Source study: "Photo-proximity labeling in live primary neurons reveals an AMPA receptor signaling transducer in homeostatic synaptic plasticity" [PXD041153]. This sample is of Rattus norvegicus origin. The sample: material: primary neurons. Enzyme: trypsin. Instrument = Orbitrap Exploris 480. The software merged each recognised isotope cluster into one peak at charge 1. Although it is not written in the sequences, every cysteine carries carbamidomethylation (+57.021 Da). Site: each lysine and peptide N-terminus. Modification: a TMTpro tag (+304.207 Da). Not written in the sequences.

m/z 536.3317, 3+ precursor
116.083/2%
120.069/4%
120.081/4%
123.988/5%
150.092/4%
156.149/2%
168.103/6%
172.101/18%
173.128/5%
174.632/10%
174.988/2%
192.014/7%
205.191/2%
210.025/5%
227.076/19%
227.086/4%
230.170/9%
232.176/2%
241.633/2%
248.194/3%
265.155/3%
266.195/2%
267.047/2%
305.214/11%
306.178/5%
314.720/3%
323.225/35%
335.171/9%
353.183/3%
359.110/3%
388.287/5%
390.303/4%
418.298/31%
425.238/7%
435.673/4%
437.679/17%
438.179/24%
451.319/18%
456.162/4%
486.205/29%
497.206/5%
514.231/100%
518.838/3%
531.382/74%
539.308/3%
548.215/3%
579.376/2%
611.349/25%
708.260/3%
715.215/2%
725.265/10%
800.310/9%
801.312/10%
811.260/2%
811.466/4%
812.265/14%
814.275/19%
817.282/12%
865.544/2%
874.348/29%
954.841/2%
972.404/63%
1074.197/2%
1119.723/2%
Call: ILPPASLCK 98%
Modifications: only the fixed ones; Calculated mass: 1605.9773 Da; Precursor mass error: -2.5 ppm; Protein match: Pituitary tumor-transforming gene 1 protein-interacting protein (Pttg1ip, Q6P767); Taxon: Rattus norvegicus; Observed mass: 1605.973 Da; Order not shown by the fragments: P3-A5, S6-L7
Marked peaks: 305.214 = tag ion; 306.178 = y2(2+); 353.183 = int. PPAS; 390.303 = a1; 418.298 = b1; 451.319 = y1; 531.382 = b2; 611.349 = y2; 811.466 = y4; 865.544 = b6-H2O